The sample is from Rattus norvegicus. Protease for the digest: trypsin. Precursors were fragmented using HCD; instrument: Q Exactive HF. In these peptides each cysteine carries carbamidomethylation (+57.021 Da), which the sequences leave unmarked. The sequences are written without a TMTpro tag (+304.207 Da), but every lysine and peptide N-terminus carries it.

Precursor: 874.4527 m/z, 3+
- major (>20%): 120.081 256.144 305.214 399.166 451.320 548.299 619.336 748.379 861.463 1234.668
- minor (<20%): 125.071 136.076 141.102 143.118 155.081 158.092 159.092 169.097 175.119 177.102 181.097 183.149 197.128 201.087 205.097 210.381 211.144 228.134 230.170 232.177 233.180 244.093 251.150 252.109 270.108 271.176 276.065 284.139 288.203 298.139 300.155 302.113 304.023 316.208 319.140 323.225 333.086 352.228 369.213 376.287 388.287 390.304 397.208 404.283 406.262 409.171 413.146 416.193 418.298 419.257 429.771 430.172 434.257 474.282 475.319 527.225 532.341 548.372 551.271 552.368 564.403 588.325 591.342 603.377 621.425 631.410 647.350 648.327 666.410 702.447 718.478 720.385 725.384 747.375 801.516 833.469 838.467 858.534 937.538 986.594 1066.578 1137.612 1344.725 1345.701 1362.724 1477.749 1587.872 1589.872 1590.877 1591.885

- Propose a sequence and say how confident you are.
  ENAEIPWDQPAEVLHNWIR - 99%

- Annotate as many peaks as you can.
    748.379 b_4
  861.463 b_5
  619.336 b_3
  399.166 int PWD
  1234.668 y_10
  548.299 b_2
  305.214 intact tag
  720.385 a_4
  175.119 y_1
  838.467 y_6
  434.257 b_1
  725.384 y_5
  588.325 y_4
  298.139 int PAE
  159.092 imm(W)
  833.469 a_5
  527.225 int PWDQ
  937.538 y_7
  1137.612 y_9
  591.342 a_3
  1066.578 y_8
  397.208 int PAEV
  474.282 y_3
  1345.701 y_11-NH3
  406.262 a_1
  158.092 y_1-NH3
  551.271 int LHNW
  288.203 y_2
  271.176 y_2-NH3
  1362.724 y_11
  1477.749 y_12
  430.172 int WDQ
  647.350 int PAEVLH
  1344.725 y_11-H2O
  300.155 int AEV

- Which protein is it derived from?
  10-formyltetrahydrofolate dehydrogenase (Aldh1l2, A0A8I5ZRH3), residues 229 to 247 (other genes whose proteins hold it: 1).